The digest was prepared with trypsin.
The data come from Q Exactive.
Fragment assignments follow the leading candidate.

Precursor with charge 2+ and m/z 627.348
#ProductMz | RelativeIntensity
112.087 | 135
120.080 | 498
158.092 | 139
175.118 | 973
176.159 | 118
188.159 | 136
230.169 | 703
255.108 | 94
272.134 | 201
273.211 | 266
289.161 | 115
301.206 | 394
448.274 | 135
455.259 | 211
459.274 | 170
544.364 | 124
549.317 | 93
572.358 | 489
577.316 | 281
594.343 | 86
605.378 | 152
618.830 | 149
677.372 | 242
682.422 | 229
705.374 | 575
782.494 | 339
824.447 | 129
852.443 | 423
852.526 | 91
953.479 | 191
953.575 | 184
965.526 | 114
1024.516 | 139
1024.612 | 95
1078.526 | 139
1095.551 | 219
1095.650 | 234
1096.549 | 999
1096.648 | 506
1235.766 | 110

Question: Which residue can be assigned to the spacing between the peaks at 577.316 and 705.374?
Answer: The peaks are 128.058 apart, matching glutamine (Q) with residue mass 128.059.

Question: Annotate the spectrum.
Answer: 175.118 y1; 289.161 y2; 549.317 y4; 677.372 y5; 953.479 y7; 301.206 b1; 448.274 b2; 577.316 b3; 705.374 b4; 852.443 b5; 965.526 b6; 158.092 y1-NH3; 272.134 y2-NH3; 273.211 a1; 824.447 a5; 618.830 precursor-NH3++; 112.087 R-NH3 immonium; 120.080 F immonium; 230.169 whole tag

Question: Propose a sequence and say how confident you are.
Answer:
* (tmt)-AFEQFINR (0.99)

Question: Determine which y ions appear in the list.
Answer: y1, y2, y4, y5 and y7.